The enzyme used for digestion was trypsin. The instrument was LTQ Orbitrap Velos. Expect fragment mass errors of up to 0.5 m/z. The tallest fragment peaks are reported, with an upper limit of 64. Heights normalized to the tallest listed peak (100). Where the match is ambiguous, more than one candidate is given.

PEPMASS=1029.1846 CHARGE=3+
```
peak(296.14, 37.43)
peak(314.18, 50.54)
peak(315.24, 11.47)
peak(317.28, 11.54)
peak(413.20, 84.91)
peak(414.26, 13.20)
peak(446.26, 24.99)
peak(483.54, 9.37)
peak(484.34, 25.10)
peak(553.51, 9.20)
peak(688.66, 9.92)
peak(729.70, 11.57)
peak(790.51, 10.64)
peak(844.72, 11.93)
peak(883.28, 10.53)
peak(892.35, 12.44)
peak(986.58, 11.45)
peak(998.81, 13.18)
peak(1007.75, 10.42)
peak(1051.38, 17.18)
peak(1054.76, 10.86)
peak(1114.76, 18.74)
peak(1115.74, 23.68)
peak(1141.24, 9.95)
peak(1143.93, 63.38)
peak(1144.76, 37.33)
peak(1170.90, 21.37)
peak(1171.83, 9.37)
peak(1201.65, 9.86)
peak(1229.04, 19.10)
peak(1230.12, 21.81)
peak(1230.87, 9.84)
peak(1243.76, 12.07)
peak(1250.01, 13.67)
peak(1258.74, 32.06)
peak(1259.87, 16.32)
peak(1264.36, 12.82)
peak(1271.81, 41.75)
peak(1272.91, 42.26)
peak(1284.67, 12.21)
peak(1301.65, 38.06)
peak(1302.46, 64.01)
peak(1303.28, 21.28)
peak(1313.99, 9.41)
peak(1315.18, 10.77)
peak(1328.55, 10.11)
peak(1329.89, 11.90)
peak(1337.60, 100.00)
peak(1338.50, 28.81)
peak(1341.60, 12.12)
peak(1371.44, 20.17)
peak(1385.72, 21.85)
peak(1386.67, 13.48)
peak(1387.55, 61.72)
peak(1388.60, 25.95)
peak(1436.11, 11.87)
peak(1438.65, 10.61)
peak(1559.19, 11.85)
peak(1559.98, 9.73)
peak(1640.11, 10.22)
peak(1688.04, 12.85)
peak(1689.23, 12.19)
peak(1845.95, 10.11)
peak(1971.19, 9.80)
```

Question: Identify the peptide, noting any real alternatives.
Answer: [+42.0106]-ATVVASGGDGKEQGVETSVTYYRLEEVAK
Assignment confidence: 99%

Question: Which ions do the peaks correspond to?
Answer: b3-H2O = 296.14 | b3 = 314.18 | y3 = 317.28 | b4 = 413.20 | b4+i = 414.26 | y4 = 446.26 | b5 = 484.34 | y6 = 688.66 | y12(2+) = 729.70 | y14(2+) or y7 = 844.72 | y17(2+) = 986.58 | y8 = 1007.75 | y18(2+) = 1051.38 | b12 = 1114.76 | y20(2+) = 1143.93 | y9 = 1170.90 | y9+i = 1171.83 | y10 = 1271.81 | y24(2+) = 1301.65 | y25(2+) = 1337.60 | y27(2+) = 1436.11 | y14 = 1688.04 | y14+i = 1689.23

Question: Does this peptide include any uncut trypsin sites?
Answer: It contains 2, located after K11 and R23.

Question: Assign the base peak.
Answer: The identity of the m/z 1337.60 peak is y25(2+): the last 25 residues (ASGGDGKEQGVETSVTYYRLEEVAK), charge 2+.

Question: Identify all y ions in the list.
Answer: y3, y4, y6, y8, y9, y10, y12, y14, y17, y18, y20, y24, y25 and y27.